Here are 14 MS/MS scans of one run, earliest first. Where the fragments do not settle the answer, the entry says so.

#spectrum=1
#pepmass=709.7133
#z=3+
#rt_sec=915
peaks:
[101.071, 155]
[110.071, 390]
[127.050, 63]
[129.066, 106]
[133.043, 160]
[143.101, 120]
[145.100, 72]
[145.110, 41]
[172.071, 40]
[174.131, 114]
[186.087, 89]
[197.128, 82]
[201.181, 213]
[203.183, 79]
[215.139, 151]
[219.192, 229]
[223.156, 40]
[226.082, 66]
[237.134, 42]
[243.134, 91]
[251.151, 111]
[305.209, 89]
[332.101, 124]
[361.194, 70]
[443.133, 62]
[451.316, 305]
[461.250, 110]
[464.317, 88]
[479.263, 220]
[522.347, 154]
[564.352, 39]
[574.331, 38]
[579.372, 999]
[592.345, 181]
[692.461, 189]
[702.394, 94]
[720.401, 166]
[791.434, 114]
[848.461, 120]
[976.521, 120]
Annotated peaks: 101.071 (immonium Q); 110.071 (immonium H); 129.066 (internal AG); 133.043 (immonium C(cam)); 172.071 (internal GN); 186.087 (internal GQ); 215.139 (a2); 223.156 (internal HI-CO); 237.134 (internal VH); 243.134 (b2); 251.151 (internal HI); 305.209 (intact tag); 332.101 (internal C[Carbamidomethyl]GN); 451.316 (y1); 461.250 (b4-H2O); 479.263 (b4); 522.347 (y2); 564.352 (a5); 574.331 (b5-H2O); 579.372 (y3); 592.345 (b5); 692.461 (y4); 702.394 (b6-H2O); 720.401 (b6); 791.434 (b7); 848.461 (b8); 976.521 (b9)
Suggested sequence: EIVHIQAGQC[Carbamidomethyl]GNQIGAK[iTRAQ8plex]
Confidence: possible, 50%
Lower-ranked matches: EIVHLQAGQC[Carbamidomethyl]GNQIGAK[iTRAQ8plex], possible, 50%
Leucine and isoleucine cannot be told apart here.

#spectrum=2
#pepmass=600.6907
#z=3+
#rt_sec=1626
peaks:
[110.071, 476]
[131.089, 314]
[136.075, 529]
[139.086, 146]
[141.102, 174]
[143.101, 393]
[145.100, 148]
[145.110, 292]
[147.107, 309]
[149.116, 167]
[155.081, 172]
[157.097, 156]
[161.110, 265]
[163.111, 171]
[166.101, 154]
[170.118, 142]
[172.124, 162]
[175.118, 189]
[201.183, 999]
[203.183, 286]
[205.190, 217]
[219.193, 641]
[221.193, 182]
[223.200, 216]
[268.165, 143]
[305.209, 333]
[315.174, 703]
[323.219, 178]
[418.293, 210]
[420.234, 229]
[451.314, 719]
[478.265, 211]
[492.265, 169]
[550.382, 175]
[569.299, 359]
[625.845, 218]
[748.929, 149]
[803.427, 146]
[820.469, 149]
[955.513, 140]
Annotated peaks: 305.209 (intact tag); 420.234 (b1); 451.314 (y1); 550.382 (y2); 569.299 (b7++); 625.845 (b8++); 803.427 (b4-NH3); 820.469 (b4)
Suggested sequence: [iTRAQ8plex]-DRPFFP[Oxidation]GLVK[iTRAQ8plex]
Confidence: possible, 55%
Lower-ranked matches: something unlisted, possible, 45%

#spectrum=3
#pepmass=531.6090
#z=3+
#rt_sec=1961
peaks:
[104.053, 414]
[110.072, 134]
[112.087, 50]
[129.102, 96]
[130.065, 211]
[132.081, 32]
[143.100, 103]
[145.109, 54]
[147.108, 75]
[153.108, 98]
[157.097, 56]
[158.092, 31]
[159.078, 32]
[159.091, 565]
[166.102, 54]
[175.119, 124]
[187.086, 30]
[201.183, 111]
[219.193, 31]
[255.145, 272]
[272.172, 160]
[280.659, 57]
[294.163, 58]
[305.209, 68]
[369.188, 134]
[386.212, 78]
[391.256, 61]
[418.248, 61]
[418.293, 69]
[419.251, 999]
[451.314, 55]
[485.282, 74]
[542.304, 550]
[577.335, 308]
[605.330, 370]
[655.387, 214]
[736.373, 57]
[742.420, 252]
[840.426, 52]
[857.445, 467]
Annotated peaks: 104.053 (immonium M); 112.087 (immonium R-NH3); 129.102 (internal GV-CO); 157.097 (internal GV); 158.092 (y1-NH3); 159.091 (immonium W); 175.119 (y1); 255.145 (y2-NH3); 272.172 (y2); 369.188 (y3-NH3); 386.212 (y3); 391.256 (a1); 419.251 (b1); 485.282 (y4); 542.304 (y5); 577.335 (a2); 605.330 (b2); 655.387 (y6); 736.373 (b3); 742.420 (y7); 840.426 (y8-NH3); 857.445 (y8)
Suggested sequence: [iTRAQ8plex]-NWMN[Deamidated]SLGVNPR
Confidence: confident, 99%
Lower-ranked matches: nothing close

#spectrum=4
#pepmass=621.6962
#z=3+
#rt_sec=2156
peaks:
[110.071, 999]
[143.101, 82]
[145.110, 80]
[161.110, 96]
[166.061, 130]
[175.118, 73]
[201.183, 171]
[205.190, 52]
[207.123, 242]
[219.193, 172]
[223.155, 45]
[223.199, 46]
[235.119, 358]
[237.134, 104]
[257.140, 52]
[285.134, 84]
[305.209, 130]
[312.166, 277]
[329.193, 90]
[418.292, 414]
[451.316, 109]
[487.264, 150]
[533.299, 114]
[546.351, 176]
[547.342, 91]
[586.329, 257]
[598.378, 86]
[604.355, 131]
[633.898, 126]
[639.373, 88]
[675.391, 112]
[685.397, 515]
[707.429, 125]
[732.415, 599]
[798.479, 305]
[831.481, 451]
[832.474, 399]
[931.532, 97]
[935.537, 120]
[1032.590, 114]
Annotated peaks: 110.071 (immonium H); 175.118 (y1); 207.123 (internal PH-CO); 235.119 (internal PH); 305.209 (intact tag); 312.166 (y3-NH3); 329.193 (y3); 418.292 (b1); 487.264 (y5); 533.299 (b7++); 546.351 (b2); 586.329 (y6); 639.373 (b9++); 685.397 (y7); 798.479 (y8); 831.481 (b5); 935.537 (y9); 1032.590 (y10)
Suggested sequence: [iTRAQ8plex]-LQAE[Methyl]APHIVVGTPGR
Confidence: probable, 85%
Lower-ranked matches: something unlisted, unlikely, 15%

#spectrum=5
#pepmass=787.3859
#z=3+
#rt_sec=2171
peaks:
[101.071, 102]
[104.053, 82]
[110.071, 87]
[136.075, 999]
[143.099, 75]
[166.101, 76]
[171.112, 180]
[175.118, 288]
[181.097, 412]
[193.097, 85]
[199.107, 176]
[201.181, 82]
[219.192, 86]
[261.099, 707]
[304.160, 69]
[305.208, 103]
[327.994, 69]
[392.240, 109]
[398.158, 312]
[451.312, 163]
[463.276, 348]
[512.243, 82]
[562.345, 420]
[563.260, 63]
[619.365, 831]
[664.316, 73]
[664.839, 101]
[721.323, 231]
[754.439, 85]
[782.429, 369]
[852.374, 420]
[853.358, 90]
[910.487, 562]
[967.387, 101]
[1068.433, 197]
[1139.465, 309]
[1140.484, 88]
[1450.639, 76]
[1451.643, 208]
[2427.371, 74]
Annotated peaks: 101.071 (immonium Q); 104.053 (immonium M); 136.075 (immonium Y); 171.112 (internal AV); 175.118 (y1); 181.097 (internal PT-H2O); 199.107 (internal PT); 304.160 (y2); 305.208 (intact tag); 392.240 (b1); 463.276 (b2); 562.345 (b3); 563.260 (y4); 619.365 (b4); 664.316 (y5); 721.323 (y6); 782.429 (b5); 852.374 (y7); 910.487 (b6); 967.387 (y8); 1068.433 (y9); 1139.465 (y10); 1450.639 (y13)
Suggested sequence: [iTRAQ8plex]-SAVGYQPTLATDMGTMQER
Confidence: confident, 99%
Lower-ranked matches: nothing close

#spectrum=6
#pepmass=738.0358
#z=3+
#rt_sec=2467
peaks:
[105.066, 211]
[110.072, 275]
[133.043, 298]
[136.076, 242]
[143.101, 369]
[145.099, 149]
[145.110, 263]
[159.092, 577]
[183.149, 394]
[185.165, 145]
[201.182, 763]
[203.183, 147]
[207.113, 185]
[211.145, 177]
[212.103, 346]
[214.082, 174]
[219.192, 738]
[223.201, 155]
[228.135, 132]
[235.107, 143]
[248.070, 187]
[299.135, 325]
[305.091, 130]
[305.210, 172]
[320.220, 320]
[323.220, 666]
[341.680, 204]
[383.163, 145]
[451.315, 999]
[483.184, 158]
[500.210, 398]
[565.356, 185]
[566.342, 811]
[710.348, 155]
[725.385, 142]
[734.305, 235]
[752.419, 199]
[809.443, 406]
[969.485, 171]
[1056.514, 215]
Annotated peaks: 133.043 (immonium C(cam)); 159.092 (immonium W); 207.113 (a2); 235.107 (b2); 299.135 (internal SPN); 305.091 (internal SC[Carbamidomethyl]G); 305.210 (intact tag); 451.315 (y1); 500.210 (internal PNSSN); 566.342 (y2); 734.305 (b7); 752.419 (y3); 809.443 (y4); 969.485 (y5); 1056.514 (y6)
Suggested sequence: FSPNSSNPIIVSC[Carbamidomethyl]GWDK[iTRAQ8plex]
Confidence: confident, 99%
Lower-ranked matches: nothing close

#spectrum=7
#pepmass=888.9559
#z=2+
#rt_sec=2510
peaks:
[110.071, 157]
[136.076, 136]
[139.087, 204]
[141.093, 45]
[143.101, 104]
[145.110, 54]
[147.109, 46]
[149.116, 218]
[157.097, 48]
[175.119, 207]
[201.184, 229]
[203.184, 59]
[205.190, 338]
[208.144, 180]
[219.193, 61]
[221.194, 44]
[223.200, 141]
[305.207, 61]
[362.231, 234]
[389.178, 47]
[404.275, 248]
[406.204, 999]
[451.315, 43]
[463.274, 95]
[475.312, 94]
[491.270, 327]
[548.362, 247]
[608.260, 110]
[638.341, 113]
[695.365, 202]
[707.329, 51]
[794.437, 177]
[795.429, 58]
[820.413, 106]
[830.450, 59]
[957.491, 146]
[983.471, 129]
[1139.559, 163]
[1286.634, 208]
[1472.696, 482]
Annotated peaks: 136.076 (immonium Y); 157.097 (internal GV); 175.119 (y1); 362.231 (b1); 389.178 (y4-NH3); 406.204 (y4); 463.274 (a2); 491.270 (b2); 608.260 (y6); 638.341 (b3); 695.365 (b4); 707.329 (y7); 794.437 (b5); 820.413 (y8); 957.491 (b6); 983.471 (y9); 1139.559 (y11); 1286.634 (y12)
Suggested sequence: [iTRAQ8plex]-GEFGVYLVSDGSSR
Confidence: confident, 99%
Lower-ranked matches: nothing close

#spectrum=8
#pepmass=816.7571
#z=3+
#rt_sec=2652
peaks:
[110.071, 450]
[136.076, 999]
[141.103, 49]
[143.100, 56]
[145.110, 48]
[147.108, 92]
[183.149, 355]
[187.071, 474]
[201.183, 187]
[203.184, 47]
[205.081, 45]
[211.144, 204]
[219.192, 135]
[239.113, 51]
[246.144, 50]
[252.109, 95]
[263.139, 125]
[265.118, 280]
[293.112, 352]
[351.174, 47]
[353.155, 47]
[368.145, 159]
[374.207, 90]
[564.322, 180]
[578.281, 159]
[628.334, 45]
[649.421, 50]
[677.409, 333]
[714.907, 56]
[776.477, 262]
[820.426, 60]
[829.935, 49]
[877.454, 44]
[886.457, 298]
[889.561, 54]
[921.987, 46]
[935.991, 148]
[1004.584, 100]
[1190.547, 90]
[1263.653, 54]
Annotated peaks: 110.071 (immonium H); 136.076 (immonium Y); 183.149 (internal PI-CO); 187.071 (y2-H2O); 205.081 (y2); 211.144 (internal PI); 239.113 (internal TH); 252.109 (internal HN); 265.118 (internal YE-CO); 293.112 (internal YE); 351.174 (internal HNV); 353.155 (internal THN); 368.145 (y3); 374.207 (internal PIY); 564.322 (b3); 578.281 (y5); 677.409 (b4); 776.477 (b5); 820.426 (b14-H2O++); 877.454 (b15-H2O++); 886.457 (b15++); 889.561 (b6); 935.991 (b16++); 1004.584 (b7); 1263.653 (b10)
Suggested sequence: [iTRAQ8plex]-TTGIVLDSGDGVTHNVPIYEG
Confidence: confident, 99%
Lower-ranked matches: nothing close

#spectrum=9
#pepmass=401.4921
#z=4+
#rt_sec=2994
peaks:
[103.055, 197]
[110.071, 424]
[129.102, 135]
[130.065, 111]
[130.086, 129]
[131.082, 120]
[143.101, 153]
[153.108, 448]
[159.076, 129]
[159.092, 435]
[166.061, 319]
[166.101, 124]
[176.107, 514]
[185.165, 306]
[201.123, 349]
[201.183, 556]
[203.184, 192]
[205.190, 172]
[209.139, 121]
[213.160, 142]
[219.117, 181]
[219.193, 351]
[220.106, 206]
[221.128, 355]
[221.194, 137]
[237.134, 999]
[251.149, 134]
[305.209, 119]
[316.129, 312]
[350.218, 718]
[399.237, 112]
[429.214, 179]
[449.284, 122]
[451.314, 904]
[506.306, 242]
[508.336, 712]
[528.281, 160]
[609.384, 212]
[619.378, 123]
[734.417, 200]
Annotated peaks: 110.071 (immonium H); 131.082 (internal TG-CO); 159.076 (internal TG); 185.165 (internal LV-CO); 209.139 (a2); 213.160 (internal LV); 237.134 (b2); 251.149 (internal HL); 305.209 (intact tag); 350.218 (b3); 449.284 (b4); 451.314 (y1); 506.306 (b5); 508.336 (y2); 609.384 (y3); 734.417 (b7)
Suggested sequence: VHLVGIDIFTGK[iTRAQ8plex]
Confidence: confident, 99%
Lower-ranked matches: nothing close

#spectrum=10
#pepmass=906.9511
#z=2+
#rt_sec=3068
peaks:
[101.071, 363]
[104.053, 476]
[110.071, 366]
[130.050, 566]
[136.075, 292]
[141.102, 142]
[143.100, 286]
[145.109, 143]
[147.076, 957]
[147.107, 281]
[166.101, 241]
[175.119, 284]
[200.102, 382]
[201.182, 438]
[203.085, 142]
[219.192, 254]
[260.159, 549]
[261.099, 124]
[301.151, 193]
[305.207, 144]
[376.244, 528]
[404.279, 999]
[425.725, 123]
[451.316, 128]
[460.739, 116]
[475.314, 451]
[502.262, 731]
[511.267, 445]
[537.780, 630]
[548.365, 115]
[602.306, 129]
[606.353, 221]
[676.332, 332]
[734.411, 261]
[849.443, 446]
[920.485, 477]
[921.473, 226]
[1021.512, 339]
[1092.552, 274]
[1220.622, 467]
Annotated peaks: 101.071 (immonium Q); 104.053 (immonium M); 130.050 (y1-NH3); 147.076 (y1); 200.102 (internal AQ); 203.085 (internal AM); 260.159 (y2); 301.151 (internal TAQ); 404.279 (b1); 475.314 (b2); 606.353 (b3); 734.411 (b4); 849.443 (b5); 920.485 (b6); 1021.512 (b7); 1092.552 (b8); 1220.622 (b9)
Suggested sequence: [iTRAQ8plex]-VAMQDATAQMAMLQ
Confidence: confident, 99%
Lower-ranked matches: nothing close

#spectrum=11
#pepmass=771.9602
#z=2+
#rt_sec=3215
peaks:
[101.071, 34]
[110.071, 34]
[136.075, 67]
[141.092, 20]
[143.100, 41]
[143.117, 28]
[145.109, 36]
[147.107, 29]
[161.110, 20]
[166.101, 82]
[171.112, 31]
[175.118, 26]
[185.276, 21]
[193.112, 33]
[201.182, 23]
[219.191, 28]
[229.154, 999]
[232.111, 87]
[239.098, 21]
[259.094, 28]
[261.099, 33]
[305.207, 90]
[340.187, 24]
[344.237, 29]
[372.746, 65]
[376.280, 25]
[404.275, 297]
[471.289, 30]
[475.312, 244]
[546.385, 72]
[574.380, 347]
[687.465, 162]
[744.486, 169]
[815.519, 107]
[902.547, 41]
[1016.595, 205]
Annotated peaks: 101.071 (immonium Q); 143.117 (internal AV-CO); 171.112 (internal AV); 229.154 (y2); 305.207 (intact tag); 340.187 (y3-NH3); 376.280 (a1); 404.275 (b1); 475.312 (b2); 546.385 (a3); 574.380 (b3); 687.465 (b4); 744.486 (b5); 815.519 (b6); 902.547 (b7); 1016.595 (b9)
Suggested sequence: [iTRAQ8plex]-VAVLGASGGIGQPL
Confidence: confident, 99%
Lower-ranked matches: nothing close

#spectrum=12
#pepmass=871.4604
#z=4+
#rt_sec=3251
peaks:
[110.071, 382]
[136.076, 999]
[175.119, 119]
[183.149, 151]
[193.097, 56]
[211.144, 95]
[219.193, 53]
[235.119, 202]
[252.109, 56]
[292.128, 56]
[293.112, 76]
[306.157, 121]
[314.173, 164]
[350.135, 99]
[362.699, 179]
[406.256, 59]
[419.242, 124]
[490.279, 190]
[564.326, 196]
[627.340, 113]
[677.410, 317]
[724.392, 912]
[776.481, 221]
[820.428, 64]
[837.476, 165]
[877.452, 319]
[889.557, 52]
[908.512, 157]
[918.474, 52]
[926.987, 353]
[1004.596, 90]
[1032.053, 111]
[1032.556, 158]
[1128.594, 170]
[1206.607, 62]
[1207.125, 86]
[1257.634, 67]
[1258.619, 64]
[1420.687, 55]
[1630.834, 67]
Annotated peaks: 110.071 (immonium H); 136.076 (immonium Y); 175.119 (y1); 183.149 (internal PI-CO); 211.144 (internal PI); 235.119 (internal PH); 252.109 (internal HN); 292.128 (internal GYA); 293.112 (internal YE); 306.157 (y2); 314.173 (y5++); 350.135 (internal YEG); 362.699 (y6++); 406.256 (b1); 419.242 (y3); 490.279 (y4); 564.326 (b3); 627.340 (y5); 677.410 (b4); 724.392 (y6); 776.481 (b5); 820.428 (b14++); 837.476 (y7); 877.452 (b15++); 889.557 (b6); 908.512 (y8); 918.474 (b16-NH3++); 926.987 (b16++); 1004.596 (b7); 1032.053 (b18++); 1032.556 (b18++ M+1); 1128.594 (y10); 1206.607 (b21++); 1257.634 (y11); 1420.687 (y12); 1630.834 (y14)
Suggested sequence: [iTRAQ8plex]-TTGIVLDSGD[Dehydrated]GVTHNVPIYEGYALPHAIMR
Confidence: possible, 40%
Lower-ranked matches: [iTRAQ8plex]-TTGIVLDS[Dehydrated]GDGVTHNVPIYEGYALPHAIMR, unlikely, 35%; something unlisted, unlikely, 25%
The site of the modification is ambiguous.

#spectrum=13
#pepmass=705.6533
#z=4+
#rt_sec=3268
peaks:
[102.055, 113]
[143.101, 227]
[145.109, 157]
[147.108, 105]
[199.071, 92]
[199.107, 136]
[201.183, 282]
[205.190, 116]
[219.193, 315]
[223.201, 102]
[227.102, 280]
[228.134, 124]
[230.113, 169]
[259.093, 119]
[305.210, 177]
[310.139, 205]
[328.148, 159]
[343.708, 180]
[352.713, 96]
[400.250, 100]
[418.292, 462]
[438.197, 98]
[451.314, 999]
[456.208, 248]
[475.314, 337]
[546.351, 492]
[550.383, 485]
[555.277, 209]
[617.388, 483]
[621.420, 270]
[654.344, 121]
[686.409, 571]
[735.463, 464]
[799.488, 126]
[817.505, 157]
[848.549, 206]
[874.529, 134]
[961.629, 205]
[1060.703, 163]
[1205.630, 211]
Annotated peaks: 102.055 (immonium E); 230.113 (internal AAS); 305.210 (intact tag); 310.139 (internal PET-H2O); 328.148 (internal PET); 418.292 (b1); 451.314 (y1); 456.208 (internal PETQ); 475.314 (b2); 546.351 (b3); 555.277 (internal PETQV); 617.388 (b4); 654.344 (internal PETQVV); 686.409 (b5-H2O); 799.488 (b6-H2O); 817.505 (b6); 874.529 (b7)
Suggested sequence: [iTRAQ8plex]-LGAASLGSDDPETQVVLINAIK[iTRAQ8plex]
Confidence: probable, 90%
Lower-ranked matches: nothing close

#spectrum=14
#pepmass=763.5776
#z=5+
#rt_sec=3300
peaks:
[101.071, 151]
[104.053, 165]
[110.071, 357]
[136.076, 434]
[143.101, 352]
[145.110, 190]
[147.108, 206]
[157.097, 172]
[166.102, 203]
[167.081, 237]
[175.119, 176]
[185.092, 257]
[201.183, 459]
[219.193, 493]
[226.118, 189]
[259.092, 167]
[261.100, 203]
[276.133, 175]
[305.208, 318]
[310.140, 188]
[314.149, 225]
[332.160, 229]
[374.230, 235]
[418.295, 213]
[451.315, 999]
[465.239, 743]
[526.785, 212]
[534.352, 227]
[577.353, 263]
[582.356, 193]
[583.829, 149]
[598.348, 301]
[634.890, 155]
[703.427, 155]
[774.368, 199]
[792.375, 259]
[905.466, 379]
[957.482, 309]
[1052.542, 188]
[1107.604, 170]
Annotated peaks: 101.071 (immonium Q); 104.053 (immonium M); 110.071 (immonium H); 136.076 (immonium Y); 305.208 (intact tag); 314.149 (internal PSF-H2O); 332.160 (internal PSF); 451.315 (y1); 465.239 (b1); 534.352 (y2-CH4SO); 598.348 (y2); 774.368 (b4-H2O); 792.375 (b4); 905.466 (b5); 1052.542 (b6)
Suggested sequence: [iTRAQ8plex]-C[Carbamidomethyl]PETLFQPSFIGMESAGIHETTYN[Deamidated]SIM[Oxidation]K[iTRAQ8plex]
Confidence: unlikely, 30%
Lower-ranked matches: [iTRAQ8plex]-C[Carbamidomethyl]PETLFQPSFIGMESAGIHETTYNSIM[Oxidation]K[iTRAQ8plex] with an M+1 precursor, unlikely, 10%; [iTRAQ8plex]-C[Carbamidomethyl]PETLFQ[Deamidated]PSFIGMESAGIHETTYNSIM[Oxidation]K[iTRAQ8plex], unlikely, 10%; something unlisted, possible, 50%
The extra dalton could be deamidation or an isotope peak.

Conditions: Proteolysis was carried out with trypsin. The instrument used was Q Exactive.